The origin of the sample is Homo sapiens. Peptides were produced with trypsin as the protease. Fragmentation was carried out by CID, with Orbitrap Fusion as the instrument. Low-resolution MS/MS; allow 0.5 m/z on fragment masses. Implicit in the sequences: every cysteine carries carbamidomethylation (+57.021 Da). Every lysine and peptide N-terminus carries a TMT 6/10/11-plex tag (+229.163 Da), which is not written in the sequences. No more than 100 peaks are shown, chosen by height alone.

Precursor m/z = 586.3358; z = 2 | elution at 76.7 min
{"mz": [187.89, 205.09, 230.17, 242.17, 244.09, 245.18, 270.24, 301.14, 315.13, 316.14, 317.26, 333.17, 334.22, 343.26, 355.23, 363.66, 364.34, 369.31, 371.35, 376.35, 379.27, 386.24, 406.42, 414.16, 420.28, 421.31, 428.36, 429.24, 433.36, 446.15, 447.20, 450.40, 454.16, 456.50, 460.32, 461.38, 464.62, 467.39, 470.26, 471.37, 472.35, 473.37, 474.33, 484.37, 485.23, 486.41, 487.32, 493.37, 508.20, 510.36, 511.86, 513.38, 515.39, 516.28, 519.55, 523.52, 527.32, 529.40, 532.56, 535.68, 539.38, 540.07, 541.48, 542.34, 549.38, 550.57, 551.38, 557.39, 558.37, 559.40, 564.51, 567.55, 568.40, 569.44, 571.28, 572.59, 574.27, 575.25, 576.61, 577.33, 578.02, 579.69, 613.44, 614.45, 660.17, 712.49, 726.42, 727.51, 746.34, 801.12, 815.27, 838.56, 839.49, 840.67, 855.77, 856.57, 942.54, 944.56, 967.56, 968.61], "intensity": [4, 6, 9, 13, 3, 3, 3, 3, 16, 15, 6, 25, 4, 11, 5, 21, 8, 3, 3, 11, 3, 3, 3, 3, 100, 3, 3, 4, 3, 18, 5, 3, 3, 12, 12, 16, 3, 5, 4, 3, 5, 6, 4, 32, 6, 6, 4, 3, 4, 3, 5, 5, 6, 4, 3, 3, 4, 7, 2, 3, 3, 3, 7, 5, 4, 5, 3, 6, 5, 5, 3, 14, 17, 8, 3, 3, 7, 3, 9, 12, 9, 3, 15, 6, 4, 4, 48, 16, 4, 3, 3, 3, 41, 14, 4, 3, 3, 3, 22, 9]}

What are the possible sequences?
1) SPAQILQW: 0.99

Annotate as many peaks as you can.
726.42 is b5, 839.49 is b6, 333.17 is y2, 967.56 is b7, 446.15 is y3, 315.13 is y2-H2O, 727.51 is b5 M+1, 613.44 is b4, 840.67 is b6 M+1, 577.33 is p-H2O^2+, 968.61 is b7 M+1, 614.45 is b4 M+1, 205.09 is y1, 559.40 is y4, 447.20 is y3 M+1, 429.24 is y3-NH3, 386.24 is a2, 414.16 is b2

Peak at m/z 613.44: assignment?
At m/z 613.44: b4, corresponding to the first 4 residues (SPAQ), charge 1+.